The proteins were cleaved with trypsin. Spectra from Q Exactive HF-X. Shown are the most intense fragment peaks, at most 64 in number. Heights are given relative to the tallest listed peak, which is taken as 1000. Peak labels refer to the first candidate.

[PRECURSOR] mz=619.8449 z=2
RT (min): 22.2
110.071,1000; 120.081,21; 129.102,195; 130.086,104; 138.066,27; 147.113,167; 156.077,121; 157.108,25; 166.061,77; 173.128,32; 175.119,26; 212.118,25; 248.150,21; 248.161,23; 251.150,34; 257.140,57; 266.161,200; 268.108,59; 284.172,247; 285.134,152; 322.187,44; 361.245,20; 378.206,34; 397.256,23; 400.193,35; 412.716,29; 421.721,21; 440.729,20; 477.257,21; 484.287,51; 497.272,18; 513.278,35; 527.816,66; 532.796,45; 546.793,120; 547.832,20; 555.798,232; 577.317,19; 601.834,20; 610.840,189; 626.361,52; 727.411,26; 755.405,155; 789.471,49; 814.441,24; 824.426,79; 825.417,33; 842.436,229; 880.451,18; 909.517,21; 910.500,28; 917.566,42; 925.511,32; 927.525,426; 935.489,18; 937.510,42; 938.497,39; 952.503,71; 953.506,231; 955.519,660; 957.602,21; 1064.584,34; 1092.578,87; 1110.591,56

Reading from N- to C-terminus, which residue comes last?
K, lysine.

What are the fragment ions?
| m/z | ion |
|---|---|
| 147.11 | y_1 +K |
| 284.17 | y_2 +H |
| 397.26 | y_3 +L |
| 484.29 | y_4 +S |
| 400.19 | b_3 +RNE |
| 513.28 | b_4 +L |
| 626.36 | b_5 +L |
| 755.41 | b_6 +E |
| 378.21 | b_6 2+ |
| 842.44 | b_7 +S |
| 421.72 | b_7 2+ |
| 955.52 | b_8 +L |
| 1092.58 | b_9 +H |
| 546.79 | b_9 2+ |
| 129.10 | y_1-H2O |
| 130.09 | y_1-NH3 |
| 266.16 | y_2-H2O |
| 824.43 | b_7-H2O |
| 825.42 | b_7-NH3 |
| 412.72 | b_7-H2O 2+ |
| 937.51 | b_8-H2O |
| 938.50 | b_8-NH3 |
| 727.41 | a_6 |
| 814.44 | a_7 |
| 927.53 | a_8 |
| 1064.58 | a_9 |
| 610.84 | precursor-H2O 2+ |
| 251.15 | internal LH |
| 110.07 | Imm-H |

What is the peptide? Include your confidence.
RNELLESLHK - near certain

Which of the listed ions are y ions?
y1, y2, y3 and y4.

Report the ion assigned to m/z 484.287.
The signal at m/z 484.287 corresponds to y_4, namely the last 4 residues (SLHK), charge 1+.